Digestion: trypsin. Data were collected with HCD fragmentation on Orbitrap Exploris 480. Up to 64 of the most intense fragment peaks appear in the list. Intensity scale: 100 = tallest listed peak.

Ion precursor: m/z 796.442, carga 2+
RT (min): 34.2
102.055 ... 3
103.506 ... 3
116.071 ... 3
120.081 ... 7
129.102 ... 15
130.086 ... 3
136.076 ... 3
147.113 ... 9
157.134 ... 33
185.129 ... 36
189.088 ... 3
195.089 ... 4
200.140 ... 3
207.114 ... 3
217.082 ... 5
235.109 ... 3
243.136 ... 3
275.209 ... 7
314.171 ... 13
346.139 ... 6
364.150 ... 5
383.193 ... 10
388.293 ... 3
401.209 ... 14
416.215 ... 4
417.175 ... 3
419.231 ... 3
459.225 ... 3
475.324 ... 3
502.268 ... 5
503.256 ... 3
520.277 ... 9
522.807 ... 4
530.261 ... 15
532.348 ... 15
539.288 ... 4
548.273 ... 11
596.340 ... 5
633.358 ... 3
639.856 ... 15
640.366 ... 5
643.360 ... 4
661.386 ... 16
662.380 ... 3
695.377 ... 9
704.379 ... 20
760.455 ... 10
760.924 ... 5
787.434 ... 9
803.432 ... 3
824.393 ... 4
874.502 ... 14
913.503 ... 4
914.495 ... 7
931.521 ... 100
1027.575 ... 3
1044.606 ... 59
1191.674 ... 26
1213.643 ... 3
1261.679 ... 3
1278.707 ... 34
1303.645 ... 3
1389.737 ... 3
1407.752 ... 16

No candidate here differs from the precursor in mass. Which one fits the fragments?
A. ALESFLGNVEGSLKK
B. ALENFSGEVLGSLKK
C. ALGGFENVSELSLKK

A = ALESFLGNVEGSLKK.

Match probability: 99%
Fragment assignments:
102.06  imm E
120.08  imm F
129.10  y1-H2O
130.09  y1-NH3
147.11  y1
157.13  a2
185.13  b2
189.09  internal-ES-CO
207.11  internal-SF-CO
217.08  internal-ES
235.11  internal-SF
243.14  internal-LE
275.21  y2
314.17  b3
346.14  internal-ESF-H2O
364.15  internal-ESF
383.19  b4-H2O
388.29  y3
475.32  y4
520.28  a5
522.81  y10^2
530.26  b5-H2O
532.35  y5
548.27  b5
596.34  y11^2
639.86  y12^2
661.39  y6
695.38  y13-H2O^2
704.38  y13^2
760.46  y7
760.92  y14^2
787.43  prec-H2O^2
874.50  y8
913.50  y9-H2O
914.50  y9-NH3
931.52  y9
1027.58  y10-NH3
1044.61  y10
1191.67  y11
1261.68  y12-NH3
1278.71  y12
1389.74  y13-H2O
1407.75  y13